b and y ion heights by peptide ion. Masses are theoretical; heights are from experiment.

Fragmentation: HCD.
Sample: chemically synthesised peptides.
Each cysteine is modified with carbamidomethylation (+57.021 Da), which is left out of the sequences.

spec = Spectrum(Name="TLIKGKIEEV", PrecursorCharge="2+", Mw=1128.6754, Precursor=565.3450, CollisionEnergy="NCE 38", x=[118.09,215.14,247.13,321.22,328.22,401.74,442.28,458.28,489.26,506.81,513.34,617.35,641.43,674.37,754.52,802.47,883.56,915.55], height=[20,100,4,2,5,6,3,5,2,4,5,7,7,31,4,57,4,21], ion=["y1","b2","y2","b6^2+","b3","y7^2+","b8^2+","y8^2+","y4","b9^2+","b5","y5","b6","y6","b7","y7","b8","y8"])

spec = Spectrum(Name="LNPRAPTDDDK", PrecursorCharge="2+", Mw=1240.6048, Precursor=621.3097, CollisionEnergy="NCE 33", x=[147.11,228.13,262.14,377.17,481.29,492.19,507.75,552.33,564.77,750.43,865.45,980.48,1014.49,1095.51], height=[50,31,100,35,9,4,88,7,28,7,39,88,45,42], ion=["y1","b2","y2","y3","b4","y4","y9^2+","b5","y10^2+","b7","b8","b9","y9","b10"])

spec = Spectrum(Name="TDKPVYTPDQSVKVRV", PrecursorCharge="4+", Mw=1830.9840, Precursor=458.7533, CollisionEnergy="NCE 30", x=[118.09,173.09,217.08,251.18,271.15,274.19,300.71,343.20,344.23,345.18,352.68,373.26,376.88,403.21,408.26,442.23,465.77,496.61,501.35,509.25,514.30,539.31,541.30,564.82,572.31,577.65,600.42,646.35,687.45,695.89,704.36,744.41,805.41,815.51,930.54,1027.59,1128.64,1291.70], height=[1,1,3,1,1,3,1,19,1,2,2,5,2,2,11,1,15,2,10,2,100,2,12,19,1,1,4,4,8,1,11,3,1,6,5,2,1,1], ion=["y1","b3^2+","b2","y4^2+","b5^2+","y2","y5^2+","y9^3+","y6^2+","b3","b6^2+","y3","y10^3+","b7^2+","y7^2+","b4","y8^2+","y13^3+","y4","b9^2+","y9^2+","y14^3+","b5","y10^2+","b15^3+","y15^3+","y5","y11^2+","y6","y12^2+","b6","y13^2+","b7","y7","y8","y9","y10","y11"])